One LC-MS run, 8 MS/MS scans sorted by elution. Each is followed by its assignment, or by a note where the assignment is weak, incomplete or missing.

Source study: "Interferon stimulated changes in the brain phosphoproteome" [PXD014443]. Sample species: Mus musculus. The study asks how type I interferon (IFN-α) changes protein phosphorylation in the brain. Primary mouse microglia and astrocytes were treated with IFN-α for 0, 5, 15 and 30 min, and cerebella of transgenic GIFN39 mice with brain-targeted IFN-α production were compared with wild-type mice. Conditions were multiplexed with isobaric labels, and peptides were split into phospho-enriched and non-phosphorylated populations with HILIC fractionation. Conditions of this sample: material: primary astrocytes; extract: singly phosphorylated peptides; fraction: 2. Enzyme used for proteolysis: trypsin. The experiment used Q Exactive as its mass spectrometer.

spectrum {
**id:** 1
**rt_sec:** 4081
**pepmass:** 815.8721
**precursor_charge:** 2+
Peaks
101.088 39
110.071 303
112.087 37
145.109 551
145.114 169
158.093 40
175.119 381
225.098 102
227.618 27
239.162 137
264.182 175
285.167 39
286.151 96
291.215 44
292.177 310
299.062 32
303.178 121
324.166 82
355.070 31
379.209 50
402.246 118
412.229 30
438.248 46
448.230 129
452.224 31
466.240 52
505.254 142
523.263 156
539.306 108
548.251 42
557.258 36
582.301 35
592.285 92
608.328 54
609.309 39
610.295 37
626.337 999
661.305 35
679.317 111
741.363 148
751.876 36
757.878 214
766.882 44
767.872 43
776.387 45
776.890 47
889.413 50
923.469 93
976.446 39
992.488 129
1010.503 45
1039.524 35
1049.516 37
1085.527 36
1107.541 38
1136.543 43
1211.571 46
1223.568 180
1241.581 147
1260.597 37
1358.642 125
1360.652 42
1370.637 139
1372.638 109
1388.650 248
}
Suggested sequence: (itraq4)-FSSGSS(ph)IDSHVQR (prob. 0.98)
Formula: C62[13C]3H104N20[15N]O26P
Calculated mass: 1629.7270 Da
Mass error: +1.6 ppm
Cleavages seen: 11 of 12
Precursor neutral mass: 1629.730 Da
Order not fixed by the main ion series: S6-I7
Matched peaks: 110.071 is immonium H, 112.087 is immonium R-NH3, 145.109 is tag ion, 158.093 is y1-NH3, 175.119 is y1, 225.098 is int SH, 264.182 is a1, 285.167 is y2-H2O, 286.151 is y2-NH3, 292.177 is b1, 303.178 is y2, 324.166 is int SHV, 379.209 is b2, 402.246 is y3, 438.248 is a3, 448.230 is b3-H2O, 452.224 is int SHVQ, 466.240 is b3, 505.254 is b4-H2O, 523.263 is b4, 539.306 is y4, 582.301 is a5, 592.285 is b5-H2O, 608.328 is y5-H2O, 609.309 is y5-NH3, 610.295 is b5, 626.337 is y5, 679.317 is b6-H3PO4, 741.363 is y6, 766.882 is precursor-H3PO4^2, 923.469 is y8-H3PO4, 1010.503 is y9-H3PO4, 1241.581 is y12-H3PO4, 1358.642 is b12-H3PO4

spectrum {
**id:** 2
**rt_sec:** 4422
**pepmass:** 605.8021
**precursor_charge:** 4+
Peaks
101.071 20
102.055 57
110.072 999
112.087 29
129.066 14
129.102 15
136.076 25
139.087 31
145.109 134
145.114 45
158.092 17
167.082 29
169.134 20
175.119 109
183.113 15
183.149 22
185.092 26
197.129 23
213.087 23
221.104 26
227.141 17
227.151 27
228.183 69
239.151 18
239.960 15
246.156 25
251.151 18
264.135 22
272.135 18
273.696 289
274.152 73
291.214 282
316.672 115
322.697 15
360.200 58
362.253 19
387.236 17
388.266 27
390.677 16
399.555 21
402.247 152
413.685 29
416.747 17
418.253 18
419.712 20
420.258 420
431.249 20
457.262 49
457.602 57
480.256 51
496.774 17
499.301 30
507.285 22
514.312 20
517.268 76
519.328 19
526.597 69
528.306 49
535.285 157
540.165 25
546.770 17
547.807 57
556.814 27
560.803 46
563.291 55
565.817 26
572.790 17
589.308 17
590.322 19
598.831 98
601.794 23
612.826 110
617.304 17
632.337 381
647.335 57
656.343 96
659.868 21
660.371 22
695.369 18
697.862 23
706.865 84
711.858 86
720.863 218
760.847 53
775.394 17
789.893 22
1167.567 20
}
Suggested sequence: (itraq4)-EISQSRNPS(ph)VSEHLPDEK(itraq4) (prob. 0.70); alternatively (itraq4)-EIS(ph)QSRNPSVSEHLPDEK(itraq4) (prob. 0.10); alternatively (itraq4)-EISQS(ph)RNPSVSEHLPDEK(itraq4) (prob. 0.05)
The doubt is over which residue is modified.
Precursor neutral mass: 2419.179 Da
Matched peaks under the best match: 101.071 is immonium Q, 102.055 is immonium E, 110.072 is immonium H, 112.087 is immonium R-NH3, 145.109 is tag ion, 185.092 is int PD-CO, 213.087 is int PD, 246.156 is a1, 251.151 is int HL, 274.152 is b1, 291.214 is y1, 316.672 is y4^2, 387.236 is b2, 402.247 is y2-H2O, 420.258 is y2, 480.256 is b7^2, 535.285 is y3, 563.291 is b9-H3PO4^2, 612.826 is b10-H3PO4^2, 632.337 is y4, 656.343 is b11-H3PO4^2, 720.863 is b12-H3PO4^2, 760.847 is b12-H2O^2

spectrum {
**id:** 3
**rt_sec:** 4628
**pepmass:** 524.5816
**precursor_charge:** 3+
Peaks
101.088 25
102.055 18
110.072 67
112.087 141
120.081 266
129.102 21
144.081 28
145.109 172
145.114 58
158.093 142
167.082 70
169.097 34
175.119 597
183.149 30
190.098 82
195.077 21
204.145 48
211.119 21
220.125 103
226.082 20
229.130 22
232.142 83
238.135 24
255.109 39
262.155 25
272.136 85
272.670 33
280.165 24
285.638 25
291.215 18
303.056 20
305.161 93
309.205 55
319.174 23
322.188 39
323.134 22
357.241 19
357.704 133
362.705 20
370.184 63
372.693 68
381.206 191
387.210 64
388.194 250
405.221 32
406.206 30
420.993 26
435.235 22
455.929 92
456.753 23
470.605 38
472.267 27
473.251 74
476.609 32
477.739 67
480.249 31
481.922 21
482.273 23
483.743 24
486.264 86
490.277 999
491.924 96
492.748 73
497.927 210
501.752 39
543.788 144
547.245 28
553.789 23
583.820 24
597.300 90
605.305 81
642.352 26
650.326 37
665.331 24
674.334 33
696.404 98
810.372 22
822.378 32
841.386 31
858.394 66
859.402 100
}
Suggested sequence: (itraq4)-SSS(ph)PLDRDPAFR (prob. 0.98)
Formula: C61[13C]3H103N19[15N]O24P
Calculated mass: 1570.7263 Da
Mass error: -2.1 ppm
Cleavages seen: 8 of 11
Precursor neutral mass: 1570.723 Da
Order not fixed by the main ion series: P4-D6, P9-A10
Matched peaks: 112.087 is immonium R-NH3, 120.081 is immonium F, 145.109 is tag ion, 158.093 is y1-NH3, 169.097 is int PA, 175.119 is y1, 204.145 is a1, 232.142 is b1, 272.136 is int DR, 305.161 is y2-NH3, 319.174 is b2, 322.188 is y2, 372.693 is y6-NH3^2, 381.206 is y6^2, 388.194 is b3-H3PO4, 435.235 is b7-H3PO4^2, 472.267 is y4-H2O, 473.251 is y4-NH3, 482.273 is int PLDR, 490.277 is y4, 491.924 is precursor-H3PO4^3, 492.748 is b8-H3PO4^2, 543.788 is y9^2, 597.300 is int PLDRD, 605.305 is y5, 650.326 is b11-H3PO4^2, 859.402 is y7-NH3

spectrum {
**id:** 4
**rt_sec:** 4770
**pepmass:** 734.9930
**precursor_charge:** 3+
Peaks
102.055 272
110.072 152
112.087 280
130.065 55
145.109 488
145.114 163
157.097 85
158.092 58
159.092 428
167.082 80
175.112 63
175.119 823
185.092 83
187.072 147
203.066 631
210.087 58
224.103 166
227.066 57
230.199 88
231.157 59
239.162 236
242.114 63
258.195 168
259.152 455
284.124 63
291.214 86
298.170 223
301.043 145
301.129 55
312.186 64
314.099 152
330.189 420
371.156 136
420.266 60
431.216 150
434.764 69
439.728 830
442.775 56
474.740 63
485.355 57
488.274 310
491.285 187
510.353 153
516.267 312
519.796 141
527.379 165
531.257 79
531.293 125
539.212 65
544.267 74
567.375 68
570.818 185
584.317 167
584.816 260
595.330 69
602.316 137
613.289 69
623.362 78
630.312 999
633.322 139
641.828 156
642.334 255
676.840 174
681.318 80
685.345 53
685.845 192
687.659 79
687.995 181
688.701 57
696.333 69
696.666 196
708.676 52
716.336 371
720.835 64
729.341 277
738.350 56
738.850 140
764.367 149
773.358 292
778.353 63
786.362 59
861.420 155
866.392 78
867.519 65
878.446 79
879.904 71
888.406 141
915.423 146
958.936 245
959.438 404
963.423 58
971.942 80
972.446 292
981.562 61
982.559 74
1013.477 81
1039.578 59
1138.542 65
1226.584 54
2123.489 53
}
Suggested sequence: (itraq4)-NAWNPSGEGTS(ph)PGETYRR (prob. 0.65); alternatively (itraq4)-NAWNPS(ph)GEGTSPGETYRR (prob. 0.15); alternatively (itraq4)-NAWNPSGEGT(ph)SPGETYRR (prob. 0.05)
The doubt is over which residue is modified.
Precursor neutral mass: 2201.957 Da
Matched peaks under the best match: 102.055 is immonium E, 112.087 is immonium R-NH3, 145.109 is tag ion, 158.092 is y1-NH3, 159.092 is immonium W, 175.119 is y1, 224.103 is int PSG-H2O, 231.157 is a1, 242.114 is int PSG, 259.152 is b1, 284.124 is int PGE, 298.170 is y4^2, 330.189 is b2, 371.156 is int PSGE, 431.216 is y7-NH3^2, 439.728 is y7^2, 488.274 is a3, 516.267 is b3, 595.330 is y4, 602.316 is a4, 613.289 is b4-NH3, 630.312 is b4, 738.350 is y14-H3PO4^2, 764.367 is y6-NH3, 861.420 is y7-NH3, 878.446 is y7, 888.406 is y16-H3PO4^2

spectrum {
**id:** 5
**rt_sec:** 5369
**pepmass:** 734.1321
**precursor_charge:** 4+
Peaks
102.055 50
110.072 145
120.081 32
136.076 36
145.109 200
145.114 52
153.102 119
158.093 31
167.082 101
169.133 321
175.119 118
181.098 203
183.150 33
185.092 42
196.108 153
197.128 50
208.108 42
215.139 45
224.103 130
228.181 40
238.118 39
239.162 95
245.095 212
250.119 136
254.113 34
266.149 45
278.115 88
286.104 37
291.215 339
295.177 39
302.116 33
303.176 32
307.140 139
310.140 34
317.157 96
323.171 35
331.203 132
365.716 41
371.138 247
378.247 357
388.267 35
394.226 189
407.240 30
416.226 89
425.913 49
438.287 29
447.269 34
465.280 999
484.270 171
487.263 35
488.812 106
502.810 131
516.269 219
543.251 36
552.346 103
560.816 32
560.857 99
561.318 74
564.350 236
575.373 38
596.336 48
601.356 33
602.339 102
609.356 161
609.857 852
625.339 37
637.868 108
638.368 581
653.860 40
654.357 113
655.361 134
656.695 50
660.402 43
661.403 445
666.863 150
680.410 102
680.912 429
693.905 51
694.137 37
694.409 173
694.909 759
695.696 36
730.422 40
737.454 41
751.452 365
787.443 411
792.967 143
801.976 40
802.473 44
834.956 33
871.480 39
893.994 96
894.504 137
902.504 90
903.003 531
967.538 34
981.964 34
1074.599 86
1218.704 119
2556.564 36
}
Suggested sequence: (itraq4)-GK(itraq4)EK(itraq4)EVDGLLTSDPM(ox)GS(ph)PVSSK(itraq4) (prob. 0.99)
Formula: C111[13C]12H210N29[15N]4O44PS
Calculated mass: 2932.4952 Da
Mass error: +1.4 ppm
Cleavages seen: 14 of 21
Precursor neutral mass: 2932.499 Da
Order not fixed by the main ion series: G1-K4, S12-D13, P14-S17
Matched peaks: 102.055 is immonium E, 145.109 is tag ion, 169.133 is int PV-CO, 197.128 is int PV, 215.139 is int LT, 245.095 is int PM(ox), 291.215 is y1, 302.116 is int PM(ox)G, 331.203 is y5^2, 365.716 is y6-H3PO4^2, 378.247 is y2, 394.226 is y7-H3PO4^2, 425.913 is b8^3, 438.287 is b4^2, 447.269 is y3-H2O, 465.280 is y3, 502.810 is b5^2, 516.269 is y9-H3PO4^2, 552.346 is b6^2, 564.350 is y4, 575.373 is a3, 602.339 is b13^3, 609.857 is b7^2, 638.368 is b8^2, 661.403 is y5, 694.909 is b9^2, 730.422 is y6-H3PO4, 751.452 is b10^2, 787.443 is y7-H3PO4, 792.967 is b11-H2O^2, 801.976 is b11^2, 802.473 is b11^2 isotope, 893.994 is b13-H2O^2, 894.504 is b13-H2O^2 isotope, 903.003 is b13^2, 1218.704 is b7

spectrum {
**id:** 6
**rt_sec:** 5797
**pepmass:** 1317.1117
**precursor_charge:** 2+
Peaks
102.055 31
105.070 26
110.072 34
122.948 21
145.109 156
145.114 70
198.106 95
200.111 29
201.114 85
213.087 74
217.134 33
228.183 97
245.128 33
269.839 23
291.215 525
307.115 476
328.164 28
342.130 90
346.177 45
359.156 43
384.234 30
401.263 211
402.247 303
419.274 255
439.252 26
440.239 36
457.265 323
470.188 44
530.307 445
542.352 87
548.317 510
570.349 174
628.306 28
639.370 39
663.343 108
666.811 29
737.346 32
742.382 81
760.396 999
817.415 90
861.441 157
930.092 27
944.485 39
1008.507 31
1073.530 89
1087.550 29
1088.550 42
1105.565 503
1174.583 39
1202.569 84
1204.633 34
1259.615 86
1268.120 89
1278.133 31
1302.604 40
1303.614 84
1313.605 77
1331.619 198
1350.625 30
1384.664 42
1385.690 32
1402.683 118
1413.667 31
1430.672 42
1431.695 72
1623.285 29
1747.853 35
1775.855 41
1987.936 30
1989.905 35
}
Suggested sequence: (itraq4)-RSS(ph)ISGTEEEEVPFTPDEQK(itraq4) (prob. 0.55); alternatively (itraq4)-RS(ph)SISGTEEEEVPFTPDEQK(itraq4) (prob. 0.35); alternatively (itraq4)-RSSIS(ph)GTEEEEVPFTPDEQK(itraq4) (prob. 0.05)
The doubt is over which residue is modified.
Precursor neutral mass: 2632.209 Da
Matched peaks under the best match: 102.055 is immonium E, 145.109 is tag ion, 213.087 is int PD, 217.134 is int PF-CO, 245.128 is int PF, 291.215 is y1, 328.164 is int PFT-H2O, 342.130 is int PDE, 346.177 is int PFT, 401.263 is y2-H2O, 402.247 is y2-NH3, 419.274 is y2, 457.265 is b3-H3PO4, 470.188 is int PDEQ, 530.307 is y3-H2O, 548.317 is y3, 570.349 is b4-H3PO4, 663.343 is y4, 737.346 is b5-H2O, 742.382 is y5-H2O, 760.396 is y5, 861.441 is y6, 944.485 is b8-H3PO4, 1008.507 is y7, 1073.530 is b9-H3PO4, 1087.550 is y8-H2O, 1105.565 is y8, 1202.569 is b10-H3PO4, 1204.633 is y9, 1268.120 is precursor-H3PO4^2, 1331.619 is b11-H3PO4, 1775.855 is b15-H3PO4, 1987.936 is b17-H3PO4

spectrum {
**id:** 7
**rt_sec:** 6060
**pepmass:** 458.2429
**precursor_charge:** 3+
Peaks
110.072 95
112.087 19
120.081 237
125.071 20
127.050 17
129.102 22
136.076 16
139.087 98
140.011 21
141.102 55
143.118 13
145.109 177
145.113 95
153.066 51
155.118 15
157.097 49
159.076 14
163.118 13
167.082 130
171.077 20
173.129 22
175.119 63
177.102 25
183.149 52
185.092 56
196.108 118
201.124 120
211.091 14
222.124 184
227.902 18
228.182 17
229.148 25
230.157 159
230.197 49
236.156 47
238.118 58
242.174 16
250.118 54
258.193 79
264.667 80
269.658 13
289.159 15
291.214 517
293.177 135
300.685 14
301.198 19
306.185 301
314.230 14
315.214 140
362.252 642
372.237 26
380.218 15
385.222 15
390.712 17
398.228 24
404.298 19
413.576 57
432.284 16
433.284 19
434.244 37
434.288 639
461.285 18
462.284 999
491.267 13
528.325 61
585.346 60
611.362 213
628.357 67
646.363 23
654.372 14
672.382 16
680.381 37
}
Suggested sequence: (itraq4)-IGFPSTS(ph)PAK(itraq4) (prob. 0.95)
Formula: C54[13C]6H98N13[15N]2O19P
Calculated mass: 1371.7043 Da
Mass error: +1.9 ppm
Cleavages seen: 7 of 9
Precursor neutral mass: 1371.707 Da
Order not fixed by the main ion series: P4-S5, T6-S7
Matched peaks: 120.081 is immonium F, 145.109 is tag ion, 157.097 is int PS-CO, 167.082 is int PS-H2O, 185.092 is int PS, 230.157 is y3^2, 230.197 is a1, 258.193 is b1, 264.667 is y4-H3PO4^2, 291.214 is y1, 315.214 is b2, 362.252 is y2, 434.288 is a3, 462.284 is b3, 528.325 is y4-H3PO4, 628.357 is b5-H2O, 646.363 is b5

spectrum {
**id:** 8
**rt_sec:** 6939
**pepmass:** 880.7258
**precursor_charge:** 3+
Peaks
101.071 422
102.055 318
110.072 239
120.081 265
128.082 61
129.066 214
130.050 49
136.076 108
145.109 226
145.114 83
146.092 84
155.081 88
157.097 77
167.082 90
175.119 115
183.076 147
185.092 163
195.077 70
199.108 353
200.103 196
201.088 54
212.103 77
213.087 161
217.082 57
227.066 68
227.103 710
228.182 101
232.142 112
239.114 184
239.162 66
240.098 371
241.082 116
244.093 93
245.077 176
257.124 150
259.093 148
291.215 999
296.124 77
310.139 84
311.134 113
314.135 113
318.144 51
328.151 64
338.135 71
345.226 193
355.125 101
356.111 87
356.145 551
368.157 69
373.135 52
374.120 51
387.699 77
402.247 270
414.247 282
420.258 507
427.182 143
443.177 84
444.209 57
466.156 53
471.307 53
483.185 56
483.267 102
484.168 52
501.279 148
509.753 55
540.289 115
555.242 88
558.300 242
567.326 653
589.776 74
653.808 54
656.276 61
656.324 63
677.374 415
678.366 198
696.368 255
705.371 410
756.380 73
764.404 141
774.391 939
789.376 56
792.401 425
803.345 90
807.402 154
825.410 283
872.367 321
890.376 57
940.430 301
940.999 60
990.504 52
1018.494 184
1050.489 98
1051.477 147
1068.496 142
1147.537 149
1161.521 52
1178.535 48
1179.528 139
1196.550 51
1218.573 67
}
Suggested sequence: (itraq4)-SLS(ph)SGFSPEEAQQQDEEFEK(itraq4) (prob. 0.80); alternatively (itraq4)-SLSS(ph)GFSPEEAQQQDEEFEK(itraq4) (prob. 0.20)
The doubt is over which residue is modified.
Precursor neutral mass: 2639.156 Da
Matched peaks under the best match: 101.071 is immonium Q, 102.055 is immonium E, 120.081 is immonium F, 145.109 is tag ion, 157.097 is int SP-CO, 167.082 is int SP-H2O, 183.076 is int EA-H2O, 185.092 is int SP, 199.108 is int PE-CO, 200.103 is int AQ, 201.088 is int EA, 217.082 is int DE-CO, 227.066 is int DE-H2O, 227.103 is int PE, 232.142 is b1, 241.082 is int EE-H2O, 244.093 is int QD, 245.077 is int DE, 257.124 is int QQ, 259.093 is int EE, 291.215 is y1, 296.124 is int SPE-H2O, 314.135 is int SPE, 338.135 is int PEE-H2O, 345.226 is b2, 355.125 is int QDE-H2O, 356.111 is int DEE-H2O, 356.145 is int PEE, 373.135 is int QDE, 374.120 is int DEE, 402.247 is y2-H2O, 414.247 is b3-H3PO4, 420.258 is y2, 427.182 is int PEEA, 443.177 is int SPEE, 501.279 is b4-H3PO4, 555.242 is int PEEAQ, 558.300 is b5-H3PO4, 567.326 is y3, 589.776 is y8-H2O^2, 653.808 is y9-H2O^2, 656.276 is b5, 696.368 is y4, 705.371 is b6-H3PO4, 792.401 is b7-H3PO4, 803.345 is b6, 807.402 is y5-H2O, 825.410 is y5, 872.367 is b7-H2O, 890.376 is b7, 940.430 is y6, 1018.494 is b9-H3PO4, 1050.489 is y7-H2O, 1051.477 is y7-NH3, 1068.496 is y7, 1147.537 is b10-H3PO4, 1178.535 is y8-H2O, 1179.528 is y8-NH3, 1196.550 is y8, 1218.573 is b11-H3PO4